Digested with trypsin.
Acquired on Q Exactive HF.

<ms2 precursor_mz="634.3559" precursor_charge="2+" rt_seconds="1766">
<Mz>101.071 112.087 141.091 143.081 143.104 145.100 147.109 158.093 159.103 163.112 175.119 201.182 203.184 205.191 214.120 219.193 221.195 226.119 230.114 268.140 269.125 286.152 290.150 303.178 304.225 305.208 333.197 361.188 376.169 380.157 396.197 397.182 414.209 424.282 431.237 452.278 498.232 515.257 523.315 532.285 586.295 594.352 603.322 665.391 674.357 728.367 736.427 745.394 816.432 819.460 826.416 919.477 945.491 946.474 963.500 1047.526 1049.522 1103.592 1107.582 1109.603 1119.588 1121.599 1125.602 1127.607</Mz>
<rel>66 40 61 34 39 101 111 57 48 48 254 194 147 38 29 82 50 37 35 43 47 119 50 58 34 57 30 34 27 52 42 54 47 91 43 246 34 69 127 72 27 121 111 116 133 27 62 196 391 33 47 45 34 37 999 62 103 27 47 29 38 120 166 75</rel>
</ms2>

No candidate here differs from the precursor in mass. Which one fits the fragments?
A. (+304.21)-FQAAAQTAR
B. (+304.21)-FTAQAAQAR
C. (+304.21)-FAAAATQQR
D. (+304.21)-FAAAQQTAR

Option C: (+304.21)-FAAAATQQR. b and y ions matched in the spectrum: 3 for A, 3 for B, 13 for C and 9 for D.

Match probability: 0.99
Peaks accounted for: {"y1": 175.12, "y2": 303.18, "y3": 431.24, "y4": 532.29, "y5": 603.32, "y6": 674.36, "y7": 745.39, "y8": 816.43, "b1": 452.28, "b2": 523.32, "b3": 594.35, "b4": 665.39, "b5": 736.43, "y1-NH3": 158.09, "y2-NH3": 286.15, "y3-NH3": 414.21, "y4-NH3": 515.26, "y5-NH3": 586.30, "y7-NH3": 728.37, "b6-H2O": 819.46, "a1": 424.28, "AA internal": 143.08, "AAA internal": 214.12, "TQ internal": 230.11, "Q immonium": 101.07, "R-NH3 immonium": 112.09}